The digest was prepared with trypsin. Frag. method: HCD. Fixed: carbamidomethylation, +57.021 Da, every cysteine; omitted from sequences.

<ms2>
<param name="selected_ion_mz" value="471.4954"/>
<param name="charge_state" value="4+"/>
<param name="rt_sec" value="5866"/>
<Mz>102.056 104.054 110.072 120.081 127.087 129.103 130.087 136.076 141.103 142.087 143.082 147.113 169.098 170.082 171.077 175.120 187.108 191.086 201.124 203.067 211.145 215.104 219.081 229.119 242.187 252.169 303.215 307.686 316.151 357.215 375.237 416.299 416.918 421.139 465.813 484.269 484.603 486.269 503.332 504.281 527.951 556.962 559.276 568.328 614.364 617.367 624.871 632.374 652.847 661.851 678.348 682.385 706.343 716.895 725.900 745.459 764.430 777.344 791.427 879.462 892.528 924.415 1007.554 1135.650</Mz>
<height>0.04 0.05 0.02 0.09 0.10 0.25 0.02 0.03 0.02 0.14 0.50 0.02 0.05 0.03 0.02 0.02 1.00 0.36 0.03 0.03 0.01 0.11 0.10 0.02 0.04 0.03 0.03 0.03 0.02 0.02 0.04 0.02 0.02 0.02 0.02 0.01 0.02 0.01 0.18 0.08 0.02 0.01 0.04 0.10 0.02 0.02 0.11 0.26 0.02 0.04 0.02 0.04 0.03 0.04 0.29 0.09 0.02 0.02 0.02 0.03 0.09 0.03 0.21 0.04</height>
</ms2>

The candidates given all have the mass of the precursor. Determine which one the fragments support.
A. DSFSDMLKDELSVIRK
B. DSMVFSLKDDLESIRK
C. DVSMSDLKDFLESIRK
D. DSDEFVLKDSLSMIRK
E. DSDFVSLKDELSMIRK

Candidate C.

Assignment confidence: 99%
Ion assignments: 187.108 a2+, 191.086 int. SM-CO, 725.900 y12++, 632.374 y5+, 129.103 y1-H2O+, 1007.554 y8+, 503.332 y4+, 624.871 y10++, 215.104 b2+, 568.328 y9++, 219.081 int. SM, 745.459 y6+, 892.528 y7+, 120.081 imm. F, 504.281 y8++, 104.054 imm. M, 682.385 y11++, 242.187 int. LK, 102.056 imm. E, 1135.650 y9+, 716.895 y12-H2O++, 203.067 int. SD, 252.169 y4++, 201.124 int. SI, 307.686 y5-H2O++, 303.215 y2+, 791.427 y13++, 416.299 y3+, 416.918 y10+++, 614.364 y5-H2O+, 484.603 y12+++ isotope, 229.119 int. DL, 147.113 y1+, 357.215 int. DLK, 316.151 int. SDL, 527.951 y13+++, 130.087 y1-NH3+, 421.139 int. SMSD, 484.269 y12+++, 556.962 y14+++, 486.269 int. ESIR